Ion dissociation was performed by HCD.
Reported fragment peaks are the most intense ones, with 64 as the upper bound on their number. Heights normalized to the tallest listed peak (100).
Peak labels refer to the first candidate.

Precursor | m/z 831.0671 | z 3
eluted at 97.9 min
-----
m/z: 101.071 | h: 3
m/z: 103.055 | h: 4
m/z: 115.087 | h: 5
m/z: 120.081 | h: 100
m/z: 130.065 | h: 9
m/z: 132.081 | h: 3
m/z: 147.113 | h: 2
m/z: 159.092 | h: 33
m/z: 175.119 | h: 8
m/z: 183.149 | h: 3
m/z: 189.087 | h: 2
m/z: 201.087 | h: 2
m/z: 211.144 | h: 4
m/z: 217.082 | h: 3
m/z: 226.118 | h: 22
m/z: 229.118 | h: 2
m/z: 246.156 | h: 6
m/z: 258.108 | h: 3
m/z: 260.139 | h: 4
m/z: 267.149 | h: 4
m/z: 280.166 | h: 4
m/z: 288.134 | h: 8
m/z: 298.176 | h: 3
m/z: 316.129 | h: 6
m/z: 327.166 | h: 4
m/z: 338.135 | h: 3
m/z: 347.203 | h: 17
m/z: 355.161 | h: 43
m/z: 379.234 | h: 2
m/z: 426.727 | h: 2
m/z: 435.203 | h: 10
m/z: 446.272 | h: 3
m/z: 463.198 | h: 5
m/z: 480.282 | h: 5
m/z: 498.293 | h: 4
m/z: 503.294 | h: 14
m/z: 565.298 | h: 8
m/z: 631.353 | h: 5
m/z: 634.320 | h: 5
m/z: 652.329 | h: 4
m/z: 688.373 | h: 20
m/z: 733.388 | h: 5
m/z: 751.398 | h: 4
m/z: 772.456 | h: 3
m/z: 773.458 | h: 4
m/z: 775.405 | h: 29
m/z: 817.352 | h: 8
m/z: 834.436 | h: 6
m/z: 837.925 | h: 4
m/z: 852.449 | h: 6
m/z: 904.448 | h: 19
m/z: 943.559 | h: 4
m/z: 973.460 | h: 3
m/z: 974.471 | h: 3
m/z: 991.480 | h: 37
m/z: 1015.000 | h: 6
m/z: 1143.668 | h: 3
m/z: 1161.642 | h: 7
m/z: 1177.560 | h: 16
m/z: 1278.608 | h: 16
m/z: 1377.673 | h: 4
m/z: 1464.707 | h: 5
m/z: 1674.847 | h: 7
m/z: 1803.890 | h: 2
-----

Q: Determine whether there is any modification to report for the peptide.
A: Yes, it has cyclisation to pyroglutamate on the N-terminus.

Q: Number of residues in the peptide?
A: 23 amino acid residues.

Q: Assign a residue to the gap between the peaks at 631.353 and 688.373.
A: The interval measures 57.020 and matches glycine (G), residue mass 57.021.

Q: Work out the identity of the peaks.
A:
175.119 → y_1 +R
246.156 → y_2 +A
347.203 → y_3 +T
446.272 → y_4 +V
503.294 → y_5 +G
631.353 → y_6 +Q
688.373 → y_7 +G
775.405 → y_8 +S
904.448 → y_9 +E
991.480 → y_10 +S
1177.560 → y_11 +W
1278.608 → y_12 +T
1377.673 → y_13 +V
1464.707 → y_14 +S
1674.847 → y_16 +PL
837.925 → y_16^2
1803.890 → y_17 +E
1015.000 → y_19^2 +PQ
316.129 → b_3 +[Gln->pyro-Glu]-QGF
463.198 → b_4 +F
817.352 → b_7 +PQE
288.134 → a_3
435.203 → a_4
183.149 → int PL-CO
189.087 → int SE-CO
211.144 → int PL
217.082 → int SE
226.118 → int PQ
258.108 → int QE
280.166 → int PLS-H2O
298.176 → int PLS
355.161 → int PQE
498.293 → int PLSVT
565.298 → int PQEPL
652.329 → int PQEPLS
101.071 → imm(Q)
120.081 → imm(F)
159.092 → imm(W)

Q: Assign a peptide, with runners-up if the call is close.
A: {"[Gln->pyro-Glu]-QGFFPQEPLSVTWSESGQGVTAR": "99%"}

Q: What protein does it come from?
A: Immunoglobulin heavy constant alpha 1 (IGHA1, P01876), residues 29 to 51.